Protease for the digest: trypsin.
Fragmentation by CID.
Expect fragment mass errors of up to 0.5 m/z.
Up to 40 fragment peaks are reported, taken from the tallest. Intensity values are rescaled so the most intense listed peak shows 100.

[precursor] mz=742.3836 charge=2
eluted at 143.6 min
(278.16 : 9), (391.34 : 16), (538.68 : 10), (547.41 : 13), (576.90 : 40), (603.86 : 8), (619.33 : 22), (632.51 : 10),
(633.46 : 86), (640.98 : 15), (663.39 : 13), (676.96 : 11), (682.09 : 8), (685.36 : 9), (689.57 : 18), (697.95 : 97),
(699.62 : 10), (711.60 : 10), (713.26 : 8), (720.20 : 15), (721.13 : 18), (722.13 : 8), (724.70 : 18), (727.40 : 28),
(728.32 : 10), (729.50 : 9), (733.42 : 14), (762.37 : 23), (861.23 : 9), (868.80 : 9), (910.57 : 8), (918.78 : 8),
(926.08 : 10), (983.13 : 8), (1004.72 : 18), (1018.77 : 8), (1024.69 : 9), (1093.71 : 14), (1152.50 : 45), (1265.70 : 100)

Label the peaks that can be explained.
1093.71 [y9], 547.41 [y9 2+], 603.86 [y10 2+ +L], 685.36 [y11 2+ +Y], 278.16 [b2 +(carb)-AY], 391.34 [b3 +L], 910.57 [b7], 1024.69 [b8 +N], 1152.50 [b9 +K], 576.90 [b9 2+], 1265.70 [b10 +I], 633.46 [b10 2+], 697.95 [b11 2+ +E], 733.42 [p-H2O 2+]

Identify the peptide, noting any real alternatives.
- (carb)-AYLPQFFNKIEA, probability 85%

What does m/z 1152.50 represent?
The signal at m/z 1152.50 is annotated b9: the first 9 residues (AYLPQFFNK), charge 1+.

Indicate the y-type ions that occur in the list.
y9, y10 and y11.